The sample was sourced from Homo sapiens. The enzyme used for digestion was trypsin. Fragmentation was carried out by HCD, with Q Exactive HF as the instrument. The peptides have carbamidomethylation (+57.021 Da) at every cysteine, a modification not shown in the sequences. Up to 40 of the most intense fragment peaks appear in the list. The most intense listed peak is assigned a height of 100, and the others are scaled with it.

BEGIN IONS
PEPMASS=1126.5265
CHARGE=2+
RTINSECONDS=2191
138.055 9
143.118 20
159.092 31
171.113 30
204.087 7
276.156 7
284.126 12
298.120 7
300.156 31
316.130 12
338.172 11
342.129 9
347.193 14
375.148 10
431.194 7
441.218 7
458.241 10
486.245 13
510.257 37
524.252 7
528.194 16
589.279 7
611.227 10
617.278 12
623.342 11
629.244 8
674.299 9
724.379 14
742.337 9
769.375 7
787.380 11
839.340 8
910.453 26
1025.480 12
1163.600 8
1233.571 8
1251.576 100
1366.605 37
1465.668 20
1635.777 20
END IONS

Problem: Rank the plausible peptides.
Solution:
  GLEWMGLVDPEDGETIYAEK - secure, 99%

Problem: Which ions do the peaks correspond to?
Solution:
276.16  y2
347.19  y3
510.26  y4
623.34  y5
910.45  y8
1025.48  y9
1251.58  y11
1366.61  y12
1465.67  y13
1635.78  y15
171.11  b2
300.16  b3
617.28  b5
674.30  b6
787.38  b7
1233.57  y11-18
769.38  b7-18
143.12  a2
589.28  a5
298.12  int(EW-18)
316.13  int(EW)
342.13  int(DPE)
375.15  int(WMG)
528.19  int(PEDGE)
629.24  int(PEDGET)
159.09  immonium W

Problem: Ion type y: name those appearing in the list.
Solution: y2, y3, y4, y5, y8, y9, y11, y12, y13 and y15.

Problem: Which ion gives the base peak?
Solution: Peak at m/z 1251.576, assigned y11: the last 11 residues (PEDGETIYAEK), charge 1+.

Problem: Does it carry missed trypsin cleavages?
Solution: Zero missed sites.